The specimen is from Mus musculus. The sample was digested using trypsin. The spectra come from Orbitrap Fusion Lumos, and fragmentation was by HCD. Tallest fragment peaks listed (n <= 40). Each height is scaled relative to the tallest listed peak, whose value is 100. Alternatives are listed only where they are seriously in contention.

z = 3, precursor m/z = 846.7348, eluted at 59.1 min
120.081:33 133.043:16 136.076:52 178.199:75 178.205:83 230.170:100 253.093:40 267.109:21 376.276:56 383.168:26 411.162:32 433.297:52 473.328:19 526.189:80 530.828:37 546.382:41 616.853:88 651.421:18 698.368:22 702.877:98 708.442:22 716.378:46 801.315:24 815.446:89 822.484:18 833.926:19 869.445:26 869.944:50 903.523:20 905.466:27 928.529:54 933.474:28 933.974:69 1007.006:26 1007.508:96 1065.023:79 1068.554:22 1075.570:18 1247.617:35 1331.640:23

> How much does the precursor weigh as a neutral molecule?
The calculation (m/z − 1.00728) × 3 returns 2537.183 Da.

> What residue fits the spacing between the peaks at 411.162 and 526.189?
The residue mass of aspartate (D) is 115.027, which matches the gap of 115.027.

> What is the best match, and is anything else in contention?
SGEHDFGAAFDGDGDRNMILGK(tmt)
Posterior probability: 0.99

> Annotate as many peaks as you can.
230.17 is tag ion, 702.88 is y(11)(2+), 616.85 is y(9)(2+), 526.19 is b(5), 376.28 is y(1), 433.30 is y(2), 869.94 is y(14)(2+) 13C, 546.38 is y(3), 530.83 is y(7)(2+), 120.08 is immonium F, 411.16 is b(4), 933.47 is y(16)(2+), 869.45 is y(14)(2+), 1007.01 is y(17)(2+), 383.17 is a(4), 801.32 is b(8), 833.93 is y(13)(2+)

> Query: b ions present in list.
b4, b5 and b8.

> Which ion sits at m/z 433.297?
The peak at m/z 433.297 is y(2): the last 2 residues (GK), charge 1+.